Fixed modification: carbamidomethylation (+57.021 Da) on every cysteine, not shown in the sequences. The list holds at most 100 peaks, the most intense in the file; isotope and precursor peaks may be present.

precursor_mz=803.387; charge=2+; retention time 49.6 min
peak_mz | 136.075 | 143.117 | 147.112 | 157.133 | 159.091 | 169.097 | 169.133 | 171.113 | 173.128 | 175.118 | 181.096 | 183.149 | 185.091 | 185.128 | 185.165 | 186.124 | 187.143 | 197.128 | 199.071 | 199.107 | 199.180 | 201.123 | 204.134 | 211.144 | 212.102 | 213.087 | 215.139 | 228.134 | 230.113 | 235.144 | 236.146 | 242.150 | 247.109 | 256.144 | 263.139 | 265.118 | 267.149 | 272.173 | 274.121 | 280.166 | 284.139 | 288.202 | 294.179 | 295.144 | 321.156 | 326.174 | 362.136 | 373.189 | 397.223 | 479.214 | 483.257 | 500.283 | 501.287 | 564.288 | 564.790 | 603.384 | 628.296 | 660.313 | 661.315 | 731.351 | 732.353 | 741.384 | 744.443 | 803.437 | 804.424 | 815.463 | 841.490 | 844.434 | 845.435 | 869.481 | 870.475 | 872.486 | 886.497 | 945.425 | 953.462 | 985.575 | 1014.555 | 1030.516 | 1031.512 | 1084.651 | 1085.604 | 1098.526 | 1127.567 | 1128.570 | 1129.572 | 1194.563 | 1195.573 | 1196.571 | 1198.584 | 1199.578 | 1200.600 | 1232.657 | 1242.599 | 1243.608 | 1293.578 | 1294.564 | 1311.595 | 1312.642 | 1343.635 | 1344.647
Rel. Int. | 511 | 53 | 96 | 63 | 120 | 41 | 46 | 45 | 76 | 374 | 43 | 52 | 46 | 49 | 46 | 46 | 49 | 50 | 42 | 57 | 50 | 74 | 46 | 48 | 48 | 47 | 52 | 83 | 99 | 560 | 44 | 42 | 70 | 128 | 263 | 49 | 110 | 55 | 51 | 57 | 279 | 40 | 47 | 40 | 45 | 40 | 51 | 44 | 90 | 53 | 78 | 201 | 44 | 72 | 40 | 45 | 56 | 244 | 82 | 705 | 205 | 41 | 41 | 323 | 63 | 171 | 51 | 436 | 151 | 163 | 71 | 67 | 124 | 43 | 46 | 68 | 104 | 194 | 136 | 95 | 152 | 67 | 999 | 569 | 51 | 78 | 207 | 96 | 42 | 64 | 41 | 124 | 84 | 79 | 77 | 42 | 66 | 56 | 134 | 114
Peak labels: 136.075 = imm. Y, 157.133 = internal-IA-CO, 159.091 = imm. W, 175.118 = y1, 183.149 = internal-PI-CO, 185.091 = internal-DP-CO, 185.128 = internal-IA, 211.144 = internal-PI, 213.087 = internal-DP, 235.144 = a2, 236.146 = a2 isotope, 247.109 = internal-YT-H2O, 256.144 = internal-PW-CO, 263.139 = b2, 265.118 = internal-YT, 284.139 = internal-PW, 397.223 = internal-PWI, 479.214 = b4, 483.257 = y4-NH3, 500.283 = y4, 501.287 = y4 isotope, 564.288 = y9^2+, 564.790 = y9^2+ isotope, 628.296 = internal-PWIAC, 660.313 = y5, 661.315 = y5 isotope, 731.351 = y6, 732.353 = y6 isotope, 844.434 = y7, 845.435 = y7 isotope, 1030.516 = y8, 1031.512 = y8 isotope, 1127.567 = y9, 1128.570 = y9 isotope, 1129.572 = y9 2nd isotope, 1242.599 = y10, 1243.608 = y10 isotope, 1343.635 = y11, 1344.647 = y11 isotope
Likeliest peptide: VYTDPWIACPIDR
Assignment confidence: strong, 90%
PTMs: only the fixed ones | Formula: C73H108N18O21S | Monoisotopic mass: 1604.7657 Da | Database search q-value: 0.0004 | Neutral mass: 1604.759 Da | Stretches of unproven order: V1-Y2, P10-D12

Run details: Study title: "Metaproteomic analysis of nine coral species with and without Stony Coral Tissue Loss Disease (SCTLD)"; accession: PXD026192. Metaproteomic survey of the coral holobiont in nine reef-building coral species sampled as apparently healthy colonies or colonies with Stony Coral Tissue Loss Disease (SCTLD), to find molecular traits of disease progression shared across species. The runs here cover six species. Experimental condition: organism: Meandrina meandrites; material: coral nubbin (tissue with skeleton). Protease used: trypsin. MS used: Orbitrap Fusion Lumos.